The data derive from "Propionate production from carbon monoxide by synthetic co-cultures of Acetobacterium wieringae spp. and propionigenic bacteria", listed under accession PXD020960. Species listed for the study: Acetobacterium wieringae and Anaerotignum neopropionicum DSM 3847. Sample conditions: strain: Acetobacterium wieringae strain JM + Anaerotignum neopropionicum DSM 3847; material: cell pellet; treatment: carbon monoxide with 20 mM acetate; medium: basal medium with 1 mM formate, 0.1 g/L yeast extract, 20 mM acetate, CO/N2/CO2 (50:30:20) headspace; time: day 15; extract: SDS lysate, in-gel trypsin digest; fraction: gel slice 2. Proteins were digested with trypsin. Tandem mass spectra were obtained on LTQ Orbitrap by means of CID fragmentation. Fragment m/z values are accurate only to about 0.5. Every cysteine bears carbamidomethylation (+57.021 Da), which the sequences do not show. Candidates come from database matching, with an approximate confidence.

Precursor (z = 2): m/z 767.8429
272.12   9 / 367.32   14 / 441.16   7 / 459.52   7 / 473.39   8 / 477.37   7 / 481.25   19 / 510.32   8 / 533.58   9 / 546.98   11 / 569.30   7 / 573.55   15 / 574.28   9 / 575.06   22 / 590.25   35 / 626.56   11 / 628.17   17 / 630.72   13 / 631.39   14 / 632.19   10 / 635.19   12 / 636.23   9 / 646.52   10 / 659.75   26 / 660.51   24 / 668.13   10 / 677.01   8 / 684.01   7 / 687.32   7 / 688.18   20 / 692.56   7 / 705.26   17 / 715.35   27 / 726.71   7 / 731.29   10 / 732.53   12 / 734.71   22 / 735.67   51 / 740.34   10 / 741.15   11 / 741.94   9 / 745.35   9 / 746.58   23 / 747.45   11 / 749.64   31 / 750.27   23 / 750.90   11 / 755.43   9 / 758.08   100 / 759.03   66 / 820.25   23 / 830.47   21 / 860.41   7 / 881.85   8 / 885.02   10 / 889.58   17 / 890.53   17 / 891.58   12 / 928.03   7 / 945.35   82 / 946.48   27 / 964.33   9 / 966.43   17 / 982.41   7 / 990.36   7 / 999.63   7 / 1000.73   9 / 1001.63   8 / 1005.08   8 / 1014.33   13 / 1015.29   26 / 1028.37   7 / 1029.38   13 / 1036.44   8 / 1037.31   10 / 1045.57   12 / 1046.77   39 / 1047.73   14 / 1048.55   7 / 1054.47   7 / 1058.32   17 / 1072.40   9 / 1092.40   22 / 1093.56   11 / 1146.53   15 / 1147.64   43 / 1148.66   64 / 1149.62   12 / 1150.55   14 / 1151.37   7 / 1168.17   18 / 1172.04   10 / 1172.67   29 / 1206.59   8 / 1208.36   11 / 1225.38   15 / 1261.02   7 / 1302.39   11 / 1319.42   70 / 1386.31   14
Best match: SQFNLDDSFNGKY
Match probability: 0.99
Could also be: none in contention
PTMs: none | Chemical formula: C68H95N17O24 | Precursor mass error: -1.5 ppm | Share of listed intensity explained: 27% | Protein match: Methyl-accepting chemotaxis protein I (tsr, A0A136WDW7) | Location: 602-614 | Order not shown by the fragments: S1-Q2, K12-Y13
Peaks accounted for: y3 367.32 | y8²⁺ 473.39 | b4 477.37 | y4 481.25 | b5 590.25 | y5 628.17 | b6-H2O 687.32 | b6 705.26 | y6 715.35 | b7 820.25 | y7 830.47 | y8 945.35 | y8 iso1 946.48 | b9-H2O 1036.44 | b9 1054.47 | y9 1058.32 | b10-H2O 1150.55 | y10 1172.67 | b11 1225.38 | y11 1319.42